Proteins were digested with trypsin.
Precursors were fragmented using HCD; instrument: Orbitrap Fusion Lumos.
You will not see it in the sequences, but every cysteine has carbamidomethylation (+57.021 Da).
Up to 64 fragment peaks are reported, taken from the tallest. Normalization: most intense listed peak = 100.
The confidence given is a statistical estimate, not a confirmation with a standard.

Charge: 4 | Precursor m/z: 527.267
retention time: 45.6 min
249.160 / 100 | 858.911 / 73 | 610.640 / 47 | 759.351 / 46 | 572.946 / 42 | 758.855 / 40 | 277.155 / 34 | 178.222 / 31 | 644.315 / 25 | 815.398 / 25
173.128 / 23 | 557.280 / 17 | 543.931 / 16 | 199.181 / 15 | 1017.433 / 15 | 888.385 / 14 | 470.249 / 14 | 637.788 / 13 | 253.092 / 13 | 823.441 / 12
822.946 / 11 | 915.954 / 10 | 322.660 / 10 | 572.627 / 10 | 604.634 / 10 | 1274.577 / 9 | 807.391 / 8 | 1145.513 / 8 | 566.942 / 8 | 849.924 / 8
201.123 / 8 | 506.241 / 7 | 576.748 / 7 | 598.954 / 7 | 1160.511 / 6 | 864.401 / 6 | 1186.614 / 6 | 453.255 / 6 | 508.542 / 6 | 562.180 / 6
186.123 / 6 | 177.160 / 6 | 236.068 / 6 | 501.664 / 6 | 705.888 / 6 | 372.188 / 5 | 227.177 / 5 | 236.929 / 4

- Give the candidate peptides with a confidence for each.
  YLLSLK(+114.04)EKEEDSSGHTR
Confidence: 98%

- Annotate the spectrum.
  173.128 (internal-LS-CO) | 199.181 (internal-LL-CO) | 201.123 (internal-LS) | 227.177 (internal-LL) | 249.160 (a2) | 277.155 (b2) | 322.660 (y6^2) | 372.188 (internal-K(+114.04)E) | 470.249 (y4) | 506.241 (y12^3) | 543.931 (y13^3) | 557.280 (y5) | 572.946 (y14^3) | 610.640 (y15^3) | 637.788 (y11^2) | 644.315 (y6) | 758.855 (y12^2) | 759.351 (y7) | 815.398 (y13^2) | 858.911 (y14^2) | 888.385 (y8) | 915.954 (b15^2) | 1017.433 (y9) | 1145.513 (y10) | 1274.577 (y11)

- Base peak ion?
  m/z 249.160, ion a2, the first 2 residues (YL), charge 1+, minus CO.

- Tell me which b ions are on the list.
  b2 and b15.

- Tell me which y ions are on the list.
  y4, y5, y6, y7, y8, y9, y10, y11, y12, y13, y14 and y15.

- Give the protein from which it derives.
  DNA mismatch repair protein Msh6 (MSH6, P52701), residues 538 to 554.